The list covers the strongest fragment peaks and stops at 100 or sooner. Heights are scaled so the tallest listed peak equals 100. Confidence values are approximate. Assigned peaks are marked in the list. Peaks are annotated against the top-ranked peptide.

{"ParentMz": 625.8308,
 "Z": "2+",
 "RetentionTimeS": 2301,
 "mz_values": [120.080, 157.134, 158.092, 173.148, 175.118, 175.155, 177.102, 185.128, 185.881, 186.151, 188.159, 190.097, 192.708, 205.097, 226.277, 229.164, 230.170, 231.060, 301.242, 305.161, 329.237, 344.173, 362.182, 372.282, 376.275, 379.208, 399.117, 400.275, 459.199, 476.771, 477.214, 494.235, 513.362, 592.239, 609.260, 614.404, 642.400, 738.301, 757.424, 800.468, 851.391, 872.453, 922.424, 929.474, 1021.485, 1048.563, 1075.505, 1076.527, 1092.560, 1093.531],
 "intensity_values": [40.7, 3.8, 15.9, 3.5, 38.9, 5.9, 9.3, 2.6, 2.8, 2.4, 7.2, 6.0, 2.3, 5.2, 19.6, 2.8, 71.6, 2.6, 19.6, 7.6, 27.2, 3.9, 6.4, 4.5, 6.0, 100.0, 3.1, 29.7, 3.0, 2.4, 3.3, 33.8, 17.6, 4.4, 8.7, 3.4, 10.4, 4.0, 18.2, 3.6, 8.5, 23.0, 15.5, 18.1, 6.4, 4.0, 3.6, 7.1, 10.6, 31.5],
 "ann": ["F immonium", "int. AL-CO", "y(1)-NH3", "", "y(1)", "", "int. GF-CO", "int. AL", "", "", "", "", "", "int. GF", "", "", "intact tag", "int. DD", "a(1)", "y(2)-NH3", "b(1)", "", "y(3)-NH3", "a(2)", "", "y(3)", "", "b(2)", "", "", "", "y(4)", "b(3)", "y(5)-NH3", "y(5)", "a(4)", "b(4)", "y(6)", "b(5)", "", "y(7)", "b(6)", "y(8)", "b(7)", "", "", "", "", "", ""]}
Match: [+229.1629]-VALEDDGFR
Confidence in the match: almost certain, 99%
Mods: a TMT 6/10/11-plex tag on the N-terminus
Elemental formula: C52[13C]4H88N13[15N]O18
Mass error: -2.8 ppm
Share of listed intensity explained: 80%
Bond coverage: 8 of 8
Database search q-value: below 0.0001
Source protein: Protein CUSTOS (CUSTOS, Q96C57)
Location: 115-123
Neutral mass: 1249.647 Da
Residues the ladder does not order: none

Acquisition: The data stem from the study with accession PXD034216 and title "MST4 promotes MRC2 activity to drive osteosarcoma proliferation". Species sampled: Homo sapiens. Proteins were proteolysed with trypsin. Spectra were acquired by HCD fragmentation; the instrument was Orbitrap Fusion.